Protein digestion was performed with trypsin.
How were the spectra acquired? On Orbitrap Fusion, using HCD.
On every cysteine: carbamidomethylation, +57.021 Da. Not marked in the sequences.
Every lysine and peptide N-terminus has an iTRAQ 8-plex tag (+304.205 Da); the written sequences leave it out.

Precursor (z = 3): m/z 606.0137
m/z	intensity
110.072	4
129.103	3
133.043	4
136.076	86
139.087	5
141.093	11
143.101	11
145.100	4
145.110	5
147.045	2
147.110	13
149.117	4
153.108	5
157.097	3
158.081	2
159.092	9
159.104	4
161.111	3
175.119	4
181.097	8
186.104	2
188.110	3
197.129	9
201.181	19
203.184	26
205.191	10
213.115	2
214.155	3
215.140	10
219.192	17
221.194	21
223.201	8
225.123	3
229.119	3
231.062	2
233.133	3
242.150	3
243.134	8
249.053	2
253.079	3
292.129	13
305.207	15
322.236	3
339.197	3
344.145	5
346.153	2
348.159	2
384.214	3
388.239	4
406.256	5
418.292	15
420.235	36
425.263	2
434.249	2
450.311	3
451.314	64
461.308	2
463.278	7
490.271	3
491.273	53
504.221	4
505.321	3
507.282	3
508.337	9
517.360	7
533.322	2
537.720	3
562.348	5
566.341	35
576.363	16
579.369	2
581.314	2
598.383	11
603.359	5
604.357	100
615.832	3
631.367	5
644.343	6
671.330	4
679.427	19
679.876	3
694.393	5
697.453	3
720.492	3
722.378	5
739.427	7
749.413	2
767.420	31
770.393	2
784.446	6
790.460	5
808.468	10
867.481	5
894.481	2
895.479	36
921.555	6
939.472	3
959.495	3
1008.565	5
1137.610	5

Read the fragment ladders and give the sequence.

From precursor m/z 606.0137 and charge 3+, the neutral mass comes to 1815.019 Da.

From a start of water plus a proton (19.018), the y ions read from the C-terminal end:
y1 451.314: +432.296 = K(+304.21)
y2 566.341: +115.027 = D
y3 679.427: +113.086 = L/I
y4 808.468: +129.041 = E
y5 921.555: +113.087 = L/I
What remains between the final y ion and the whole peptide (MH+)? 894.47 = unidentified residues

In the b series, reading runs from the N-terminus and begins at a proton (1.007):
b1 420.235: +419.228 = D with the terminal +304.21
b2 491.273: +71.038 = A
b3 604.357: +113.084 = L/I
b4 767.420: +163.063 = Y
b5 895.479: +128.059 = Q
b6 1008.565: +113.086 = L/I
b7 1137.610: +129.045 = E
Step from the last b ion to MH+ less water: 660.41 = unidentified residues

Answer: the peptide is DALYQLEIDK, with calculated mass 1815.024 Da. The ladders do not distinguish L from I.

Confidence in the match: 99%
Ions assigned: Imm-Y (136.076), int. QL-CO (214.155), int. LE-CO (215.140), int. LE-H2O (225.123), int. ID (229.119), int. QL (242.150), int. LE (243.134), int. YQ (292.129), b1 (420.235), y1 (451.314), a2 (463.278), b2 (491.273), y2 (566.341), a3 (576.363), b3 (604.357), y3 (679.427), a4 (739.427), b4-H2O (749.413), b4 (767.420), y4-H2O (790.460), y4 (808.468), a5 (867.481), b5 (895.479), y5 (921.555), b6 (1008.565), b7 (1137.610)